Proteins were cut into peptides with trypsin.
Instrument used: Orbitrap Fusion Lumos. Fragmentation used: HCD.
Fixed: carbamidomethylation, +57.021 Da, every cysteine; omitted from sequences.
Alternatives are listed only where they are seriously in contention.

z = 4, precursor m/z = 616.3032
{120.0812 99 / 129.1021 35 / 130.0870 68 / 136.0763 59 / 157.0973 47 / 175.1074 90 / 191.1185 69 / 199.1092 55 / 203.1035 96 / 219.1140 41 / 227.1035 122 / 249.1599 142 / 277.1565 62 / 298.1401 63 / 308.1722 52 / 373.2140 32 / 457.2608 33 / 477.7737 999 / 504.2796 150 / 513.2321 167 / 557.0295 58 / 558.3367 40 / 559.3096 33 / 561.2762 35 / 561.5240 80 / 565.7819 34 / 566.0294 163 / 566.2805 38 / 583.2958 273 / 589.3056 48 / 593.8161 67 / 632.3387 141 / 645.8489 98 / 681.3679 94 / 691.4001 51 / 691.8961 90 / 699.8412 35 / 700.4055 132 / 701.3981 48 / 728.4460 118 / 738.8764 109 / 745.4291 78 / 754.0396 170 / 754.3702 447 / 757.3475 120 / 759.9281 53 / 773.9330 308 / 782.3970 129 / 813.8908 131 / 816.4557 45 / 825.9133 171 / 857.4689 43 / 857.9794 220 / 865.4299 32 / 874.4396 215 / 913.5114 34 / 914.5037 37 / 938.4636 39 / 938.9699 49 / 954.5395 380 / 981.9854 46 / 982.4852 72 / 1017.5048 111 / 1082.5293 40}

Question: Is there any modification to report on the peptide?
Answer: No reportable modification.

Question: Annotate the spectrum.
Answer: 589.3056 [y9(2+)] | 645.8489 [y10(2+) +I] | 681.3679 [y11(2+) +A] | 738.8764 [y12(2+) +D] | 782.3970 [y13(2+) +S] | 825.9133 [y14(2+) +S] | 874.4396 [y15(2+) +P] | 583.2958 [y15(3+)] | 938.4636 [y17(2+) +GA] | 981.9854 [y18(2+) +S] | 1017.5048 [y19(2+) +A] | 754.0396 [y21(3+) +PE] | 565.7819 [y21(4+)] | 203.1035 [b2 +TT] | 129.1021 [y1-H2O] | 130.0870 [y1-NH3] | 865.4299 [y15-H2O(2+)] | 175.1074 [a2] | 298.1401 [PEA internal] | 513.2321 [PEASGA internal] | 754.3702 [y21(3+) iso1] | 938.9699 [y17(2+) iso1] | 982.4852 [y18(2+) iso1]

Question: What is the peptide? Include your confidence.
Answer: TTPEASGAPSSDAISRLEEEMRK, probability 0.99
Looks chimeric with: IGHPKPALLHSTFFPALQGAQTK/4 at m/z 615.60, with 308.1722 [b3] | 504.2796 [y5] | 632.3387 [y6] | 745.4291 [y7] | 816.4557 [y8] | 913.5114 [y9]